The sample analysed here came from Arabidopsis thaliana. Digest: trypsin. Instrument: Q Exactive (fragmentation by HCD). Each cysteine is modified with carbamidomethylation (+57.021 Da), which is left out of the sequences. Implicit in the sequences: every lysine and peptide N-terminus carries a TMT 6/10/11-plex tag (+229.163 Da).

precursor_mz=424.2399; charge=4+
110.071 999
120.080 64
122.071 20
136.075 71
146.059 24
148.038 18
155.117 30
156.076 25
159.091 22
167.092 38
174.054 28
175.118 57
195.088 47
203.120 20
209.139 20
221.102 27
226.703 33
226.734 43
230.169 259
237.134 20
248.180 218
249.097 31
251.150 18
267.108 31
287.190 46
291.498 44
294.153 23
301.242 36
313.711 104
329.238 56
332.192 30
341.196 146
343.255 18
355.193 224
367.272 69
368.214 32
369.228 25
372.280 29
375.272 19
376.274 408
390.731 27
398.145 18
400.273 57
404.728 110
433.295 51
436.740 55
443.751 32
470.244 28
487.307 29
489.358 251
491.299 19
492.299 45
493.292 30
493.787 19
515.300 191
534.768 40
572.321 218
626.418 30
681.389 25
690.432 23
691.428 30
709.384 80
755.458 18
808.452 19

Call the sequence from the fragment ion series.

From precursor m/z 424.2399 and charge 4+, the neutral mass comes to 1692.930 Da.

In the y series, reading runs from the C-terminus and begins at water plus a proton (19.018):
y1 376.274: +357.256 = K(+229.16)
y2 489.358: +113.084 = L/I
y3 626.418: +137.060 = H
y4 755.458: +129.040 = E
From the final y ion to the full peptide (MH+): 938.48 = residues not identified by this step

We read the b series from the N-terminus, starting from a proton (1.007):
b1 287.190: +286.183 = G with the terminal +229.16
b2 400.273: +113.083 = L/I
b3 515.300: +115.027 = D
b4 572.321: +57.021 = G
b5 709.384: +137.063 = H
b6 808.452: +99.068 = V

From b 808.452, y 755.458 and the neutral mass: 131.04 = M

Peptide: GLDGHVMEHLK | calculated mass: 1692.939 Da. The ladders do not distinguish L from I.

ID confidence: 99%
Explained peaks: 376.274 (y1), 489.358 (y2), 626.418 (y3), 313.711 (y3 2+), 755.458 (y4), 443.751 (y5 2+), 493.292 (y6 2+), 287.190 (b1), 400.273 (b2), 515.300 (b3), 572.321 (b4), 709.384 (b5), 355.193 (b5 2+), 808.452 (b6), 404.728 (b6 2+), 470.244 (b7 2+), 534.768 (b8 2+), 369.228 (y4-H2O 2+), 372.280 (a2), 487.307 (a3), 681.389 (a5), 167.092 (internal-GH-CO), 195.088 (internal-GH), 209.139 (internal-HV-CO), 237.134 (internal-HV), 249.097 (internal-EH-H2O), 251.150 (internal-HL), 267.108 (internal-EH), 294.153 (internal-GHV), 398.145 (internal-MEH), 110.071 (immonium H), 230.169 (whole tag), 493.787 (y6 2+ M+1)